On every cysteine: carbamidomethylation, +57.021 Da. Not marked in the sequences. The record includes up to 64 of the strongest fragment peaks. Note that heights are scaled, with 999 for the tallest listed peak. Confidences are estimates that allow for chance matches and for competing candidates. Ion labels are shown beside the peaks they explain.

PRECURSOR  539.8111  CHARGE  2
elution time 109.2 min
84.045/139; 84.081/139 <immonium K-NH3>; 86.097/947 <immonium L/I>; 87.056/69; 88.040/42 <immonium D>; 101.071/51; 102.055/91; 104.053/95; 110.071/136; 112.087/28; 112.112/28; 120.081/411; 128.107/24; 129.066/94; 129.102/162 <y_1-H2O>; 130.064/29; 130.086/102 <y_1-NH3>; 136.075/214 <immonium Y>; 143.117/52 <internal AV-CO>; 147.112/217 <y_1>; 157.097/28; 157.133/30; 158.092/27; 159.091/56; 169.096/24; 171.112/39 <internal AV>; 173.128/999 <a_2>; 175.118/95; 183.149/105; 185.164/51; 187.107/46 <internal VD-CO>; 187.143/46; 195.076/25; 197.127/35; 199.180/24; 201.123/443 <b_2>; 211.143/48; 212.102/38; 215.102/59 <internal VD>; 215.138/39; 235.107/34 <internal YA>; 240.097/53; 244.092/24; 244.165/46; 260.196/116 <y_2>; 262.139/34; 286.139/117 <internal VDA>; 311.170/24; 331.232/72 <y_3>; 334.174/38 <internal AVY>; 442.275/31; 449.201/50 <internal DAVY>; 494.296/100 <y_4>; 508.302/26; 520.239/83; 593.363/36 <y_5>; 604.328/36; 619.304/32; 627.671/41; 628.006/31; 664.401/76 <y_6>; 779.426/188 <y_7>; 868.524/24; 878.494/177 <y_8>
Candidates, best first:
- SLVDAVYALK | 99%
Mods: none | Chemical formula: C50H83N11O15 | Calculated monoisotopic mass: 1077.6070 Da | Precursor mass error: +0.6 ppm | Share of listed intensity explained: 66% | From protein: Rac/Cdc42 guanine nucleotide exchange factor 6 (ARHGEF6, A0A671V1Y2) | Measured neutral mass: 1077.608 Da | Order not shown by the fragments: S1-L2

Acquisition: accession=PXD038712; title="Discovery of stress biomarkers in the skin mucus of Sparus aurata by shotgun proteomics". The sample was obtained from Sparus aurata. Experimental condition: material: skin mucus; treatment: hypoxia. Proteolysis: trypsin. The measurements were made on Q Exactive.